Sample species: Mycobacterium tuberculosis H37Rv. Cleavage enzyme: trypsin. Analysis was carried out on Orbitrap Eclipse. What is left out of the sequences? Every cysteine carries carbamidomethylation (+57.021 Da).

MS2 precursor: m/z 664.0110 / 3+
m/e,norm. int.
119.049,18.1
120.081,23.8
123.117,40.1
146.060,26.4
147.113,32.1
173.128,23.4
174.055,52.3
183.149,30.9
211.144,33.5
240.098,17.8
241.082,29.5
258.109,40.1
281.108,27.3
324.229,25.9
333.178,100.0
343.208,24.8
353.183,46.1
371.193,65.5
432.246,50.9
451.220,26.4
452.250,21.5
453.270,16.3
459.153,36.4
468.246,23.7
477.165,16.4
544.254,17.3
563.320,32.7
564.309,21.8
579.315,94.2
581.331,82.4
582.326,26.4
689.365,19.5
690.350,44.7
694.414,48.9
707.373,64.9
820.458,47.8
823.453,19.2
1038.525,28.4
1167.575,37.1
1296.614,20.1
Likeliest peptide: QELPLIEEW[Dioxidation]LQFVGEK
Assignment confidence: 0.90
Molecular formula: C92H140N20O29
Theoretical neutral mass: 1989.0095 Da
Mass error: +0.8 ppm
Intensity explained: 81%
Bond coverage: 13 of 15
Source protein: Phosphoenolpyruvate carboxykinase [GTP] (pckG, P9WIH3)
Precursor neutral mass: 1989.011 Da
Residues the ladder does not order: Q1-E2, G14-E15
Peak assignments:
m/z 120.081: Imm-F
m/z 147.113: y1
m/z 183.149: LP-CO internal
m/z 211.144: LP internal
m/z 240.098: b2-H2O
m/z 241.082: b2-NH3
m/z 258.109: b2
m/z 324.229: LPL internal
m/z 333.178: y3
m/z 353.183: b3-H2O
m/z 371.193: b3
m/z 432.246: y4
m/z 451.220: b4-NH3
m/z 453.270: ELPL internal
m/z 459.153: EEW[Dioxidation]-H2O internal
m/z 468.246: b4
m/z 477.165: EEW[Dioxidation] internal
m/z 563.320: b5-H2O
m/z 564.309: b5-NH3
m/z 579.315: y5
m/z 581.331: b5
m/z 689.365: y6-H2O
m/z 690.350: y6-NH3
m/z 694.414: b6
m/z 707.373: y6
m/z 820.458: y7
m/z 823.453: b7
m/z 1038.525: y8
m/z 1167.575: y9
m/z 1296.614: y10